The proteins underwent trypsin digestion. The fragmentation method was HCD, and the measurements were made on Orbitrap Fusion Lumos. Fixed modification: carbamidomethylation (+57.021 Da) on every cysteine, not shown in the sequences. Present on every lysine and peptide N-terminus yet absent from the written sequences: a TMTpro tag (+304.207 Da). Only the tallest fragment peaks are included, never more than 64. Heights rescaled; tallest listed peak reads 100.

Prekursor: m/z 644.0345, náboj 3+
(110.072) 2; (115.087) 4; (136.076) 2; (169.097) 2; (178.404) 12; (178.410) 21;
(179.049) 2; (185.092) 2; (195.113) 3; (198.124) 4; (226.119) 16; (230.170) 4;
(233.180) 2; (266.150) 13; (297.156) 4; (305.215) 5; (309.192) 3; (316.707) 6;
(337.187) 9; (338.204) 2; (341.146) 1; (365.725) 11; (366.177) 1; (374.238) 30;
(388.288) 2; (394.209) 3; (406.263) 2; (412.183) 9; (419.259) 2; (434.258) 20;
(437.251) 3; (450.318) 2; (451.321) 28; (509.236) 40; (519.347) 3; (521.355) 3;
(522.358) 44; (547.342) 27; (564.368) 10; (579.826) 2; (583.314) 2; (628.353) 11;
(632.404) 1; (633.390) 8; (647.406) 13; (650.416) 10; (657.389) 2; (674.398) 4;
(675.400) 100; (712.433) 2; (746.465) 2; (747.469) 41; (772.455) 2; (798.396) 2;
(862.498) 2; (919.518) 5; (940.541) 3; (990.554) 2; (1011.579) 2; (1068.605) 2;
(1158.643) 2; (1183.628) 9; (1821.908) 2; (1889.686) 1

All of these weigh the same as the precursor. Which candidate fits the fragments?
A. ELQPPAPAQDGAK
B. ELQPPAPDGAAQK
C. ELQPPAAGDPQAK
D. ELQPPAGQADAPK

C fits best.

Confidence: confident, 99%
Peak identities: int(PA) = 169.097, int(PP) = 195.113, int(QP-CO) = 198.124, int(QP) = 226.119, int(PPA) = 266.150, int(PQA) = 297.156, tag ion = 305.215, int(PPAA) = 337.187, int(DPQ) = 341.146, y4-NH3^2+ = 365.725, y4^2+ = 374.238, int(QPPA) = 394.209, a1 = 406.263, int(DPQA) = 412.183, b1 = 434.258, y1 = 451.321, int(PPAAGD) = 509.236, a2 = 519.347, y2 = 522.358, b2 = 547.342, y9^2+ = 579.826, y10^2+ = 628.353, y3-H2O = 632.404, y3-NH3 = 633.390, a3 = 647.406, y3 = 650.416, b3-H2O = 657.389, b3 = 675.400, y4 = 747.469, b4 = 772.455, y5 = 862.498, y6 = 919.518, b6 = 940.541, y7 = 990.554, b7 = 1011.579, b8 = 1068.605, y9 = 1158.643, b9 = 1183.628